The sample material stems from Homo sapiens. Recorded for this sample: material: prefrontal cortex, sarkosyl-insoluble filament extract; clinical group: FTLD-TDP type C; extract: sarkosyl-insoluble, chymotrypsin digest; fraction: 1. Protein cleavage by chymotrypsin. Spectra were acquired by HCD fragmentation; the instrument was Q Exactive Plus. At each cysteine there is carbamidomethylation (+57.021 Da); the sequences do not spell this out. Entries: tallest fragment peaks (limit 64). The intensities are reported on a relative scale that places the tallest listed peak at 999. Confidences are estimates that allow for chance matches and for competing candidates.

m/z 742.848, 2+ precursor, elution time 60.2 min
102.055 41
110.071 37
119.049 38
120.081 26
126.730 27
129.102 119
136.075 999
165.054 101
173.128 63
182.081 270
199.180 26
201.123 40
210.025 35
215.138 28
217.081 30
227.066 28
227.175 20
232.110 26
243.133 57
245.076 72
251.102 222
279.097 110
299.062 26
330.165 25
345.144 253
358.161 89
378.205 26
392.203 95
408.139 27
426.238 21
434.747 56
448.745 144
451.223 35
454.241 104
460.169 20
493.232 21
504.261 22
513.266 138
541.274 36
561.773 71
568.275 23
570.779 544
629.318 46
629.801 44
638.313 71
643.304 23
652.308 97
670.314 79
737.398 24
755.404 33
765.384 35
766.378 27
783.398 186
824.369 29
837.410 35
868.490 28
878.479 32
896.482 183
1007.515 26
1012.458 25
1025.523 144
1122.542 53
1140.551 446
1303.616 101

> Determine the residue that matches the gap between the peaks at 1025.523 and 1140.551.
The gap amounts to 115.028; the matching residue is aspartate (D) at residue mass 115.027.

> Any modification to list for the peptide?
None to report.

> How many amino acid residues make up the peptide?
It has 12 residues.

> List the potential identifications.
1. KSTHSELLEDYY, 99%

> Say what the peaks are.
136.08 immonium Y, 570.78 b10++, 1140.55 b10, 182.08 y1, 345.14 y2, 251.10 internal-DY-CO, 783.40 b7, 896.48 b8, 448.75 b8++, 1025.52 b9, 513.27 b9++, 279.10 internal-DY, 454.24 b4, 1303.62 b11, 652.31 b11++, 392.20 b7++, 358.16 internal-LED, 670.31 b6, 245.08 internal-ED, 561.77 b10-H2O++, 243.13 internal-EL, 1122.54 b10-H2O, 102.06 immonium E, 110.07 immonium H, 541.27 b5, 765.38 b7-H2O, 755.40 a7, 878.48 b8-H2O, 217.08 internal-SE, 868.49 a8, 227.07 internal-ED-H2O, 215.14 internal-EL-CO, 408.14 internal-EDY, 766.38 b7-NH3, 1007.52 b9-H2O, 199.18 internal-LL-CO, 330.17 internal-SEL, 643.30 b11-H2O++, 504.26 b9-H2O++, 460.17 y3, 227.18 internal-LL